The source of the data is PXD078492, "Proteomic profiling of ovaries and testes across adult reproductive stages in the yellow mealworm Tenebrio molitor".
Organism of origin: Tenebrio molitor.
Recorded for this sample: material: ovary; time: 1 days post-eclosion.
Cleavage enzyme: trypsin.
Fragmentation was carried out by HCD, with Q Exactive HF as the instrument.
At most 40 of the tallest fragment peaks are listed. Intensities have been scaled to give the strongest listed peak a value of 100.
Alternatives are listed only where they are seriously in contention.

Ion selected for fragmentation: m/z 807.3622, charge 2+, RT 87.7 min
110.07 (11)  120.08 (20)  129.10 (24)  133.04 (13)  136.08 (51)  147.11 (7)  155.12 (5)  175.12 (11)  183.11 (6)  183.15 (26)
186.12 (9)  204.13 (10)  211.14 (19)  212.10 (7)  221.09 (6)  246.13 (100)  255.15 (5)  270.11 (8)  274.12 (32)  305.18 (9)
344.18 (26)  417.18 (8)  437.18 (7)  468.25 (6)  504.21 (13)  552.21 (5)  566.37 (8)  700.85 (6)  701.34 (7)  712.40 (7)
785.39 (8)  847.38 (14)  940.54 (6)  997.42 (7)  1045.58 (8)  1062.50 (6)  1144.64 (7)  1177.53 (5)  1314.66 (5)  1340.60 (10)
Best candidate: C[+57.0215]IYDSKPD[+57.0215]FSPID (long shot, 35%)
Measured neutral mass: 1612.710 Da
Peak assignments:
m/z 120.08: imm(F)
m/z 133.04: a(1)
m/z 136.08: imm(Y)
m/z 183.15: PI-CO internal
m/z 211.14: PI internal
m/z 246.13: a(2)
m/z 270.11: PD[+57.0215] internal
m/z 274.12: b(2)
m/z 344.18: y(3)
m/z 417.18: PD[+57.0215]F internal
m/z 437.18: b(3)
m/z 504.21: PD[+57.0215]FS internal
m/z 552.21: b(4)
m/z 847.38: y(7)
m/z 1062.50: y(9)
m/z 1177.53: y(10)
m/z 1340.60: y(11)